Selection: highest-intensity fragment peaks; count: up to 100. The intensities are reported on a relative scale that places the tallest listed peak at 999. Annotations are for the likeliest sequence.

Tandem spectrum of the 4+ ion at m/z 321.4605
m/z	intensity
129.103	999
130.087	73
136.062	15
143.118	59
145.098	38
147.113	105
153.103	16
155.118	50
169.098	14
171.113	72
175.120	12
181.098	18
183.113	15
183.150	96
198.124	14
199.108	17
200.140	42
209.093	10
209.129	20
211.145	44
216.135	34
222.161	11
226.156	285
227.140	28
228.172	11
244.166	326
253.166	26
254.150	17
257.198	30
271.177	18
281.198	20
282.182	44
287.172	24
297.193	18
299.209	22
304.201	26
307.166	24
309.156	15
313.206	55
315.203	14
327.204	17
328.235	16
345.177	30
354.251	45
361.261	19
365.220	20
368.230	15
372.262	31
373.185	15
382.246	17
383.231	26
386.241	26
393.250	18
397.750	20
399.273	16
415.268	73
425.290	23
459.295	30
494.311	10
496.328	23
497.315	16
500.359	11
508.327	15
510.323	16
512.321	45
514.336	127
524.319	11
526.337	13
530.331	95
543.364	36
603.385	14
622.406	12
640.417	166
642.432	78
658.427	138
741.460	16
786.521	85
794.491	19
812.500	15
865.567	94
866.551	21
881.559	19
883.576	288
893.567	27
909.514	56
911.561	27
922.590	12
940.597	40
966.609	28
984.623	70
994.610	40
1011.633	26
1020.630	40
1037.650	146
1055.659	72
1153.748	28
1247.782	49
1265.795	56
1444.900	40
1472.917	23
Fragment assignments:
y1 +K: 147.113
y2 +P: 244.166
y3 +K: 372.262
y4 +S: 459.295
y5 +A: 530.331
y6 +K: 658.427
y7 +K: 786.521
y8 +P: 883.576
y9 +T: 984.623
y10 +A: 1055.659
b2 +KV: 228.172
b3 +A: 299.209
b5 +TP: 497.315
b6++ +K: 313.206
y1-H2O: 129.103
y1-NH3: 130.087
y2-H2O: 226.156
y2-NH3: 227.140
y3-H2O: 354.251
y5-H2O: 512.321
y6-H2O: 640.417
y8-H2O: 865.567
y8-NH3: 866.551
y9-H2O: 966.609
y10-H2O: 1037.650
b2-NH3: 211.145
b3-H2O: 281.198
b3-NH3: 282.182
b4-H2O: 382.246
b4-NH3: 383.231
b6-H2O++: 304.201
b9-H2O: 893.567
internal VA-CO: 143.118
internal VA: 171.113
internal TP-H2O: 181.098
internal SK-H2O: 198.124
internal TP: 199.108
internal KA: 200.140
internal SK: 216.135
internal KK: 257.198
internal KAS: 287.172
internal TPK: 327.204
internal KKA: 328.235
internal KKAS: 415.268
internal PKKA: 425.290
Plausible peptides:
- KVATPKKASKPK - almost certain
Mods: none; Error: -0.3 ppm; Bonds covered: 10 of 11; Organism: Homo sapiens; Measured neutral mass: 1281.813 Da; Residues whose order the peaks leave open: K1-V2

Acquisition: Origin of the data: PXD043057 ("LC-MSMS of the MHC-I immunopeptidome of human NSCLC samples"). This sample is of Homo sapiens origin. Sample conditions: material: lung tumor tissue; clinical group: non-small cell lung carcinoma; extract: MHC class I immunoprecipitation (W6/32), eluted peptides. The workflow contained no protease digestion step. Data acquired on orbitrap.